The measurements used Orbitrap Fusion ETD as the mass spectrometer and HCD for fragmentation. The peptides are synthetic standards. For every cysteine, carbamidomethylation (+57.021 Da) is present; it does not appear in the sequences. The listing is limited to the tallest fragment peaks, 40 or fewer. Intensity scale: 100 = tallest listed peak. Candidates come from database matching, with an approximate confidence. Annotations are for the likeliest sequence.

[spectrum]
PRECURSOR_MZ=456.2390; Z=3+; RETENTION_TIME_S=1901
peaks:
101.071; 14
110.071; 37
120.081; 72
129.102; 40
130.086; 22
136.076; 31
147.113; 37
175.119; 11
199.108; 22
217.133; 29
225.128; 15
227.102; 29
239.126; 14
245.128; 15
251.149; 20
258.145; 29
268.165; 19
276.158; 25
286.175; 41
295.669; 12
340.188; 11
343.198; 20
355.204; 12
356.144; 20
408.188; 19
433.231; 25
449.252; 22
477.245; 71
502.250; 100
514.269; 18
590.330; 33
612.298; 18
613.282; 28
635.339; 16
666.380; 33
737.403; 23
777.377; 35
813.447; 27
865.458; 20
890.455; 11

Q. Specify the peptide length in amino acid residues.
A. It has 11 residues.

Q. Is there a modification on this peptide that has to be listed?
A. None.

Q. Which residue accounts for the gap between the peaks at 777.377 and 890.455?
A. The interval measures 113.078 and matches leucine or isoleucine (L/I), residue mass 113.084.

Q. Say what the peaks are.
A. 147.113 = y1; 276.158 = y2; 502.250 = y4; 777.377 = y6; 890.455 = y7; 514.269 = y8++; 227.102 = b2; 340.188 = b3; 477.245 = b4; 239.126 = b4++; 590.330 = b5; 295.669 = b5++; 737.403 = b6; 865.458 = b7; 433.231 = b7++; 129.102 = y1-H2O; 130.086 = y1-NH3; 258.145 = y2-H2O; 612.298 = y5-H2O; 613.282 = y5-NH3; 199.108 = a2; 449.252 = a4; 251.149 = internal-LH; 356.144 = internal-PEE; 101.071 = immonium Q; 110.071 = immonium H; 120.081 = immonium F

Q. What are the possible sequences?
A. {"PELHIFQPEEK": "near certain, 99%"}

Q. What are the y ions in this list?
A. y1, y2, y4, y6, y7 and y8.

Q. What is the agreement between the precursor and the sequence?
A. The calculated m/z comes out at 456.2382, for an error of +1.7 ppm.

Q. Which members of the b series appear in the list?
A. b2, b3, b4, b5, b6 and b7.

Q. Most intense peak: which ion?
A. Identity of m/z 502.250: y4 - the last 4 residues (PEEK), charge 1+.